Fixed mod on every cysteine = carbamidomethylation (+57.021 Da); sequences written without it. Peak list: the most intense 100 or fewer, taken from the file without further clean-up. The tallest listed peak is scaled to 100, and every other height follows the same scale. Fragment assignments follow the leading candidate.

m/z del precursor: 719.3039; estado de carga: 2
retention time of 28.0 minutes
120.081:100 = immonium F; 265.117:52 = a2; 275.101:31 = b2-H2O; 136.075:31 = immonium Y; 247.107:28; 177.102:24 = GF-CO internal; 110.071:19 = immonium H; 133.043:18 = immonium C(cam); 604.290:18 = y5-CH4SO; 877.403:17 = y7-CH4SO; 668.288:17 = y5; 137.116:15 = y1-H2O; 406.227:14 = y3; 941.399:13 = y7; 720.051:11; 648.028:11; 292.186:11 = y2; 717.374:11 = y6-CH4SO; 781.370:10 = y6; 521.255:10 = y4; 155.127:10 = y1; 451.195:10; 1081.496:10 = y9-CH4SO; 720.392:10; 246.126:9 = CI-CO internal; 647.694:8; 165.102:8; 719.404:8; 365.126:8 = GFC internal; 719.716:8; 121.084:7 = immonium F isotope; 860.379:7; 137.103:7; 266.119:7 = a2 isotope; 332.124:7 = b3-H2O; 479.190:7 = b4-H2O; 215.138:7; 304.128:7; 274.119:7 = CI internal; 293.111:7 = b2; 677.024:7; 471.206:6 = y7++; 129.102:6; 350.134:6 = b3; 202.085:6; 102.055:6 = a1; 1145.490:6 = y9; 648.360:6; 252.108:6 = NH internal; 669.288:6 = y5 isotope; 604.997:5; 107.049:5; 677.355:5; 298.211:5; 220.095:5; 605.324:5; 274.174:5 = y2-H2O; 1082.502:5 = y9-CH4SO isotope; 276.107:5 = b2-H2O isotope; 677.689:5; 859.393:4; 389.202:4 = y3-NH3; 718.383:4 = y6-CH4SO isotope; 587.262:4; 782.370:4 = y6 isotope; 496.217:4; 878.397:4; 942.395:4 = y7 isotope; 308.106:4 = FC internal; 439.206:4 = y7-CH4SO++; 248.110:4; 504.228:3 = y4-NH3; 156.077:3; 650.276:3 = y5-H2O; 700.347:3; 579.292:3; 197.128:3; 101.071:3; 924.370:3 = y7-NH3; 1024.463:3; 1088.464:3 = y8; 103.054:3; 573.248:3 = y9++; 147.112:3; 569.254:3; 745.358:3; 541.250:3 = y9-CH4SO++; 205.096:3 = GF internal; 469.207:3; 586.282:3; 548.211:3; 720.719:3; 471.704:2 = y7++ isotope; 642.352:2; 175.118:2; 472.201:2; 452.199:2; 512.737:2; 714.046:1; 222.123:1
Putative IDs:
1) EYGFCIM(ox)DNHK(+8), 99%
Modified residues: oxidation on M7 and a heavy SILAC label on K11
Elemental formula: C55[13C]6H88N14[15N]2O20S2
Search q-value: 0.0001
Organism: Homo sapiens
Order not shown by the fragments: E1-Y2

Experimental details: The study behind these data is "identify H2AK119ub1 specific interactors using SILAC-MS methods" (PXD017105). The sample under study is from Homo sapiens. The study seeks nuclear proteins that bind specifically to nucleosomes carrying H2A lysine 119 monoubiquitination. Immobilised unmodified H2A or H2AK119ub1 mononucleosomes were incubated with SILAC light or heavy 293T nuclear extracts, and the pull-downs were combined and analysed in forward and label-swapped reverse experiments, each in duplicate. SILAC-labelled 293T nuclear extract; pull-down with biotinylated H2A or H2AK119ub1 mononucleosomes on streptavidin beads; light and heavy eluates combined, in-gel digested; nano-LC-MS/MS on Easy nLC 1000 with Q Exactive. Sample details: strain: HEK293T; material: nuclear extract pull-down; extract: mononucleosome pull-down, in-gel digest; bait: H2AK119ub1 mononucleosome and unmodified H2A mononucleosome mixed. Digested with trypsin. Instrument and fragmentation method: Q Exactive, HCD.